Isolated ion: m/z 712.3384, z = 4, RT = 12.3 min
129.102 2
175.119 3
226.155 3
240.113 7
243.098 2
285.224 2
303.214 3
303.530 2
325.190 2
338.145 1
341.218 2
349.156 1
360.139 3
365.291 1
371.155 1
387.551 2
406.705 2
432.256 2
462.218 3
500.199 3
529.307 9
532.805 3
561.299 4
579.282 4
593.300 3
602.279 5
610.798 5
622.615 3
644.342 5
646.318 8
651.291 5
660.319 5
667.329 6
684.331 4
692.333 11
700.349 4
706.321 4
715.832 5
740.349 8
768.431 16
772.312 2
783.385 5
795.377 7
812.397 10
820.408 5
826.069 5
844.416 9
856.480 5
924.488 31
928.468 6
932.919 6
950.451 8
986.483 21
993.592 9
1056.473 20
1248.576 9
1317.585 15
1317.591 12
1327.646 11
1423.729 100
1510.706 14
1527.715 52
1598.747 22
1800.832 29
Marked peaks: 175.119 = y1 +R; 303.214 = y2 +K; 432.256 = y3 +E; 561.299 = y4 +E; 812.397 = y6 +NH; 406.705 = y6++; 1056.473 = y8 +DE; 602.279 = y9++ +F; 1317.585 = y10 +N; 715.832 = y11++ +I; 1527.715 = y12 +P; 1598.747 = y13 +A; 579.282 = y14+++ +H; 932.919 = y15++ +E; 740.349 = y18+++ +PKE; 826.069 = y20+++ +EK; 243.098 = b2 +(ac)-AE; 371.155 = b3 +Q; 500.199 = b4 +E; 1248.576 = b10; 660.319 = b11++ +A; 795.377 = y6-NH3; 462.218 = y7-H2O++; 1510.706 = y12-NH3; 338.145 = internal-EHA; 692.333 = internal-PKEEHA
Proposed peptide: (ac)-AEQEKPKEEHAPINFDENHEEKR 0.99
Modified residues: acetylation on the N-terminus
Formula: C121H184N36O44
Calculated monoisotopic mass: 2845.3267 Da
Cleavages seen: 17 of 22
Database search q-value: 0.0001
Organism: Chlamydomonas reinhardtii
Observed mass: 2845.324 Da
Order not shown by the fragments: A1-E2, P6-E8, D16-E17, N18-H19

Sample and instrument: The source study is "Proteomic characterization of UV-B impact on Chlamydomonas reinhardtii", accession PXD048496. The sample material stems from Chlamydomonas reinhardtii. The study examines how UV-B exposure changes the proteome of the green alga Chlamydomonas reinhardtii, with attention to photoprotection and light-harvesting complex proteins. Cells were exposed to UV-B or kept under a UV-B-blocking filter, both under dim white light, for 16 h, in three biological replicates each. The sample was digested using trypsin. The peptides were measured on Q Exactive HF.